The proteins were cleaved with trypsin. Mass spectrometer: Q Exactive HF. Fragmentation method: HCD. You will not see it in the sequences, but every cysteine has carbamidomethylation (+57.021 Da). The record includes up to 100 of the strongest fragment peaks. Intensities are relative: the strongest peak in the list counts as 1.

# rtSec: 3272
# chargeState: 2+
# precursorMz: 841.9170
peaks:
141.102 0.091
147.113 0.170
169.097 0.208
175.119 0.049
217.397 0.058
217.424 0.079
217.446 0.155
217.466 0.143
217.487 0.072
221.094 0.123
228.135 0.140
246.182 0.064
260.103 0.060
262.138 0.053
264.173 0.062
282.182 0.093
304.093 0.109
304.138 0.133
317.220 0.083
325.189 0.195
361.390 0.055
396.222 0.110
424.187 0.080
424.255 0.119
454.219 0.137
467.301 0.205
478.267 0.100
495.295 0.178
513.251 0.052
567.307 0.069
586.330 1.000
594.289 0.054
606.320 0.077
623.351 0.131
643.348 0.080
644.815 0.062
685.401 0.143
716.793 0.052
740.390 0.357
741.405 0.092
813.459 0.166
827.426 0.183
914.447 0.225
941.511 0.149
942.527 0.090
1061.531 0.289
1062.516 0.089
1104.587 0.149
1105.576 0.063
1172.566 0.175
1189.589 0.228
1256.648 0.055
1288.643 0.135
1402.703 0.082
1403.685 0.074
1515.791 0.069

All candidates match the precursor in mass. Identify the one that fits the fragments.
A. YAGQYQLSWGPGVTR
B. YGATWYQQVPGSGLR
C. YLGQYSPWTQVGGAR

YGATWYQQVPGSGLR, choice B.

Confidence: 0.99
Assignments: 175.119 is y1 | 221.094 is b2 | 325.189 is int(QVP) | 586.330 is y6 | 685.401 is y7 | 813.459 is y8 | 941.511 is y9 | 1104.587 is y10
Further peaks fit a co-eluting peptide: APLNVQFSSPGPGDAVK [z=2] - 147.113 is y1 | 169.097 is b2 | 246.182 is y2 | 282.182 is b3 | 317.220 is y3 | 396.222 is b4 | 495.295 is b5 | 623.351 is b6 | 740.390 is y8 | 827.426 is y9 | 1061.531 is y11 | 1189.589 is y12 | 1402.703 is y14 | 1515.791 is y15